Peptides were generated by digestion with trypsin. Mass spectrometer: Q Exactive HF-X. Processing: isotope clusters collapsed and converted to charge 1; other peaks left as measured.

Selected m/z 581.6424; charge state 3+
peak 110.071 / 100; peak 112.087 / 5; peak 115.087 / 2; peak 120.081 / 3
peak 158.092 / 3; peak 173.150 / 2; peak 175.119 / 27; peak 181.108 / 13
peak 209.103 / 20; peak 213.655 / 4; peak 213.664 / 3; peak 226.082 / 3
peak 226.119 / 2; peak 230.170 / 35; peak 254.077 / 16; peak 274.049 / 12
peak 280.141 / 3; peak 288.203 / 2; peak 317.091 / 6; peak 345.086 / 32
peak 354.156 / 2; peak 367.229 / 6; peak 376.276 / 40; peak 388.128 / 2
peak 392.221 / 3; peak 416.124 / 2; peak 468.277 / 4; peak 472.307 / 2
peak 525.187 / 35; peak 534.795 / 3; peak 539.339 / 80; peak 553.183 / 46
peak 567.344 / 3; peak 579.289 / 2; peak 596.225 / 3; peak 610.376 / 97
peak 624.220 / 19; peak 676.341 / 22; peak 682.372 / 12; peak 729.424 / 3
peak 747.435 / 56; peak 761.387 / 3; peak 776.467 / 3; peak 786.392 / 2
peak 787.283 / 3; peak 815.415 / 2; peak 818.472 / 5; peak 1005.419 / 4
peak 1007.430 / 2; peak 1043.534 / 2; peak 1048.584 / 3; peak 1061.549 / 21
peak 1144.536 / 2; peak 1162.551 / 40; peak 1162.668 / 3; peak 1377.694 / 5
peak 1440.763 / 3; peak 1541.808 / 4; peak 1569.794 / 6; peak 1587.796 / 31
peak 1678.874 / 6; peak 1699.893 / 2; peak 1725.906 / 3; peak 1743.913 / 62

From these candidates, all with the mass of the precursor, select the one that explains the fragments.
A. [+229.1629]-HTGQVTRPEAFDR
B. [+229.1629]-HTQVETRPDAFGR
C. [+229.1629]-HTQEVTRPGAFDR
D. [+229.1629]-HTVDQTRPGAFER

Option: D; peptide: [+229.1629]-HTVDQTRPGAFER.

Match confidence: very high
Peak labels: 175.119: y1 +R; 226.119: y3^2 +FE; 579.289: y5 +GA; 676.341: y6 +P; 1061.549: y9 +QTR; 367.229: b1 +[+229.1629]-H; 468.277: b2 +T; 567.344: b3 +V; 682.372: b4 +D; 158.092: y1-17; 815.415: y7-17; 1043.534: y9-18; 110.071: imm(H); 112.087: imm(R-17); 120.081: imm(F); 230.170: whole tag